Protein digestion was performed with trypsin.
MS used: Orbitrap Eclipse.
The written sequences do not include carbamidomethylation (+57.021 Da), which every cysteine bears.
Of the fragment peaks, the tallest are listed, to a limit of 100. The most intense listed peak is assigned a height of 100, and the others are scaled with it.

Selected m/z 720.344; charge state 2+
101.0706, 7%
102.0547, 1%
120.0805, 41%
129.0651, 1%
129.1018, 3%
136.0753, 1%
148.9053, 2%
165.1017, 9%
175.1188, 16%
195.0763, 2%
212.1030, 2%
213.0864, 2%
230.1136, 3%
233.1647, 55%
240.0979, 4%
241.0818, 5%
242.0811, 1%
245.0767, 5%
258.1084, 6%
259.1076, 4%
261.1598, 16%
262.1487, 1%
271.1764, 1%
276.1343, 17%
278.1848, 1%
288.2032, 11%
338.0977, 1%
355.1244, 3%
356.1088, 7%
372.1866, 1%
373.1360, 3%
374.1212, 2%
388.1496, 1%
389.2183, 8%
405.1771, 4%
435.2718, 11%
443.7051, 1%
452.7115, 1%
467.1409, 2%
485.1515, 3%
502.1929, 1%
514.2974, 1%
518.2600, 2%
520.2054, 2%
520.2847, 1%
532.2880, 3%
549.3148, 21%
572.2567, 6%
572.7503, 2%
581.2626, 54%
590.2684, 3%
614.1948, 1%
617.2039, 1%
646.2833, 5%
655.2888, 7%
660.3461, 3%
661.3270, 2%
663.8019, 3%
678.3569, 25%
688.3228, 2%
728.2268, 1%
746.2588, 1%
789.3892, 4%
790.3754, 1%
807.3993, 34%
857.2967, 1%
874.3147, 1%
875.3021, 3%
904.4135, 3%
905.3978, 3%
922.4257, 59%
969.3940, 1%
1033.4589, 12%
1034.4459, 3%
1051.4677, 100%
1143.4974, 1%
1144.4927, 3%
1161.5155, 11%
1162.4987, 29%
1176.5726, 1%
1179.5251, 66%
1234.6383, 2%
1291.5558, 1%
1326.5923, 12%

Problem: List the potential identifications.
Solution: IFQEDEENFLR (99%)

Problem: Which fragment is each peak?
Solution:
175.1188 y1
288.2032 y2
435.2718 y3
549.3148 y4
678.3569 y5
807.3993 y6
922.4257 y7
1051.4677 y8
1179.5251 y9
590.2684 y9²⁺
1326.5923 y10
663.8019 y10²⁺
261.1598 b2
389.2183 b3
518.2600 b4
271.1764 y2-NH3
532.2880 y4-NH3
660.3461 y5-H2O
661.3270 y5-NH3
789.3892 y6-H2O
790.3754 y6-NH3
904.4135 y7-H2O
905.3978 y7-NH3
452.7115 y7-H2O²⁺
1033.4589 y8-H2O
1034.4459 y8-NH3
1161.5155 y9-H2O
1162.4987 y9-NH3
581.2626 y9-H2O²⁺
655.2888 y10-NH3²⁺
233.1647 a2
230.1136 int(QE-CO)
240.0979 int(QE-H2O)
245.0767 int(ED)
258.1084 int(QE)
276.1343 int(FQ)
355.1244 int(QED-H2O)
356.1088 int(EDE-H2O)
373.1360 int(QED)
374.1212 int(EDE)
405.1771 int(FQE)
520.2054 int(FQED)
101.0706 Imm-Q
102.0547 Imm-E
120.0805 Imm-F

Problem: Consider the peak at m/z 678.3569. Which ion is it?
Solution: Identity of m/z 678.3569: y5 - the last 5 residues (ENFLR), charge 1+.

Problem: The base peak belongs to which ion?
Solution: The annotation at m/z 1051.4677 is y8, which stands for the last 8 residues (EDEENFLR), charge 1+.

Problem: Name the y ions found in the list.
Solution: y1, y2, y3, y4, y5, y6, y7, y8, y9 and y10.

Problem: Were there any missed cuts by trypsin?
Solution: No.